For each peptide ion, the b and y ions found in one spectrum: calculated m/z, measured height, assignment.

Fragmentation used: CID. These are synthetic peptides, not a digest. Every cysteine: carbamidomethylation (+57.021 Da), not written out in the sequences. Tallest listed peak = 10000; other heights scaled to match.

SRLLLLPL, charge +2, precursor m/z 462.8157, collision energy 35
• 132.102;100 [y1]
• 229.155;200 [y2]
• 342.239;8701 [y3]
• 348.742;100 [b6^2]
• 357.224;300 [b3]
• 397.268;5698 [b7^2]
• 419.300;200 [y7^2]
• 455.323;1300 [y4]
• 470.309;1100 [b4]
• 583.393;10000 [b5]
• 681.491;300 [y6]
• 696.477;200 [b6]
• 793.529;3201 [b7]

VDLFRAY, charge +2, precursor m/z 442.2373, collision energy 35
• 182.081;700 [y1]
• 215.103;3501 [b2]
• 253.118;300 [y2]
• 328.187;2000 [b3]
• 335.190;1300 [y5^2]
• 351.700;300 [b6^2]
• 392.703;300 [y6^2]
• 409.219;2000 [y3]
• 475.255;300 [b4]
• 556.288;4500 [y4]
• 631.356;600 [b5]
• 669.372;10000 [y5]
• 702.393;1100 [b6]
• 784.399;1899 [y6]

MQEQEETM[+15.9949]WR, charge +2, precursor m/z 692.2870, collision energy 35
• 260.106;2307 [b2]
• 361.198;2179 [y2]
• 389.149;1794 [b3]
• 434.187;256 [y6^2]
• 498.216;385 [y7^2]
• 508.234;2179 [y3]
• 517.208;1410 [b4]
• 562.737;513 [y8^2]
• 609.281;4871 [y4]
• 626.767;1025 [y9^2]
• 646.250;2179 [b5]
• 738.324;3975 [y5]
• 775.293;1794 [b6]
• 867.367;4358 [y6]
• 876.340;641 [b7]
• 995.425;4614 [y7]
• 1023.376;1410 [b8]
• 1124.468;10000 [y8]
• 1209.455;1282 [b9]
• 1252.526;256 [y9]

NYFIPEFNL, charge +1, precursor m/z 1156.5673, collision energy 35
• 393.213;300 [y3]
• 425.182;500 [b3]
• 538.266;400 [b4]
• 619.309;10000 [y5]
• 732.393;800 [y6]
• 879.461;400 [y7]
• 911.430;1000 [b7]
• 1025.473;500 [b8]
• 1042.524;200 [y8]

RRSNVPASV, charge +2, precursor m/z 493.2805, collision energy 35
• 205.118;2830 [y2]
• 257.646;1887 [b4^2]
• 276.155;755 [y3]
• 307.180;1698 [b5^2]
• 313.210;1132 [b2]
• 355.706;4150 [b6^2]
• 373.208;10000 [y4]
• 391.225;5093 [b7^2]
• 400.242;2642 [b3]
• 415.230;566 [y8^2]
• 434.741;8682 [b8^2]
• 472.277;2642 [y5]
• 514.284;1510 [b4]
• 586.320;378 [y6]
• 613.353;3208 [b5]
• 781.443;378 [b7]
• 829.453;378 [y8]

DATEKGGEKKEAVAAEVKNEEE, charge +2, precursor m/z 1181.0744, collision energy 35
• 417.162;200 [b4]
• 520.189;200 [y4]
• 545.257;100 [b5]
• 602.278;400 [b6]
• 648.284;1899 [y5]
• 659.299;300 [b7]
• 672.344;100 [b13^2]
• 707.862;200 [b14^2]
• 743.381;400 [b15^2]
• 747.352;2400 [y6]
• 788.342;1000 [b8]
• 807.902;600 [b16^2]
• 857.436;1801 [b17^2]
• 876.395;1200 [y7]
• 880.439;200 [y16^2]
• 908.950;1000 [y17^2]
• 916.437;1200 [b9]
• 921.484;1801 [b18^2]
• 947.432;1600 [y8]
• 972.997;2700 [y18^2]
• 978.505;1300 [b19^2]
• 1018.469;3101 [y9]
• 1037.519;500 [y19^2]
• 1043.027;4500 [b20^2]
• 1044.532;1700 [b10]
• 1088.042;700 [y20^2]
• 1107.548;7202 [b21^2]
• 1117.537;1400 [y10]
• 1123.561;10000 [y21^2]
• 1188.574;500 [y11]
• 1244.612;1200 [b12]
• 1317.617;1100 [y12]
• 1343.680;3701 [b13]
• 1414.717;2300 [b14]
• 1445.712;1200 [y13]
• 1485.754;2000 [b15]
• 1573.807;1700 [y14]
• 1614.797;2900 [b16]
• 1702.849;100 [y15]
• 1713.865;2200 [b17]
• 1759.871;600 [y16]
• 1816.892;1700 [y17]
• 1841.960;300 [b18]